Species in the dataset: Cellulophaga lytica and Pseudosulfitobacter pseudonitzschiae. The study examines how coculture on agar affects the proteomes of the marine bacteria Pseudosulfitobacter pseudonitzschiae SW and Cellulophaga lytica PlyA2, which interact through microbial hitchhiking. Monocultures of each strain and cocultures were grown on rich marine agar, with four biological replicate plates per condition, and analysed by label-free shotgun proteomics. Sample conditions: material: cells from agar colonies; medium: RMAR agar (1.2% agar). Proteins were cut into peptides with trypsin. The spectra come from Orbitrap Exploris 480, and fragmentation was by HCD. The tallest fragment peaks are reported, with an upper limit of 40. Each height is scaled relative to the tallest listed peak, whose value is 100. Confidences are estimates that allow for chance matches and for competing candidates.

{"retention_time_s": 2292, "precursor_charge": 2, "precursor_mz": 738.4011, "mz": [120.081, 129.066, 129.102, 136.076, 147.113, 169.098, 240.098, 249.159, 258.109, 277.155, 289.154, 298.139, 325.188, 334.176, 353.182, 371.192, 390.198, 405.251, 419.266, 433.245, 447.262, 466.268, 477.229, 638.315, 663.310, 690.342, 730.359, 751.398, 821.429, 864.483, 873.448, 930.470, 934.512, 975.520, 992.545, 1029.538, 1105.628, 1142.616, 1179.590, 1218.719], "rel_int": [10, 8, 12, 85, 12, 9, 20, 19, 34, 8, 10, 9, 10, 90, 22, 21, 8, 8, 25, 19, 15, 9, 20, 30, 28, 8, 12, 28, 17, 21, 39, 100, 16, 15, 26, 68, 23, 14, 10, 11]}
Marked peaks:
- y1, 147.113
- y4, 390.198
- y5, 477.229
- y6, 663.310
- y8, 873.448
- y9, 930.470
- y10, 1029.538
- y11, 1142.616
- b3, 334.176
- b4, 447.262
- y1-H2O, 129.102
- a4, 419.266
- internal-YI-CO, 249.159
- internal-YI, 277.155
- internal-GYIV, 433.245
- Y immonium, 136.076
Peptide: IGYIVGPIWSADGK (99%)
PTMs: none | Chemical formula: C70H106N16O19 | Theoretical neutral mass: 1474.7820 Da | Share of listed intensity explained: 59% | Bonds covered: 8 of 13 | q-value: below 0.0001 | From protein: Secreted dipeptidyl-peptidase IV family protein (Celly_0995, F0RE62) | Position in protein: 325-338 | Organism: Cellulophaga lytica | Neutral mass: 1474.788 Da